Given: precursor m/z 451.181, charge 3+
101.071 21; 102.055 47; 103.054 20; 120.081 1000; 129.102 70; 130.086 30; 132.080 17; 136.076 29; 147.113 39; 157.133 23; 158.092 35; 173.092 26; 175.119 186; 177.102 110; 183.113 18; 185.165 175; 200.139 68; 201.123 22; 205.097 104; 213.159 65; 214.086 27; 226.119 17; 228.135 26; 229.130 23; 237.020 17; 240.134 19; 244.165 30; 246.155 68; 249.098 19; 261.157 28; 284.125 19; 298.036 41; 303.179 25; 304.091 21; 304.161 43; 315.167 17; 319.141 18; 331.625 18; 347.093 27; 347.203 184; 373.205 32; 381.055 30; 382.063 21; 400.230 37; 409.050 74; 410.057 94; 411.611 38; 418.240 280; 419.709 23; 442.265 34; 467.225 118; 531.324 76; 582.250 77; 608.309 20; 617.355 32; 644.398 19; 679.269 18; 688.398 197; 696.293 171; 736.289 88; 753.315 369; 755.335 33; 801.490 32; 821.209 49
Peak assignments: 175.119: y1, 246.155: y2, 347.203: y3, 418.240: y4, 531.324: y5, 821.209: b7, 158.092: y1-NH3, 229.130: y2-NH3, 400.230: y4-H2O, 102.055: imm(E)
Top hit: M(+15.99)AHPEGELATAR with an iron(III) ion in place of three protons (+52.911 Da) (unlocalised) (confidence 30%); MAH(+15.99)PEGELATAR with an iron(III) ion in place of three protons (+52.911 Da) (unlocalised) (confidence 5%)
The fragments leave the site open.
Observed mass: 1350.521 Da

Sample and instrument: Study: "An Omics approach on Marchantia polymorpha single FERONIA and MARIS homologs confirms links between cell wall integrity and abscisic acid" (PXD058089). Organism of origin: Marchantia polymorpha. Sample conditions: run type: fraction series; material: thallus with rhizoids; pooled conditions: Tak-1, Tak-2, Mpfer-1, Mpmri-1; extract: strong cation exchange fractionation; fraction: SCX fraction 7. The proteins were cleaved with trypsin. Recorded with HCD fragmentation (instrument: Q Exactive Plus).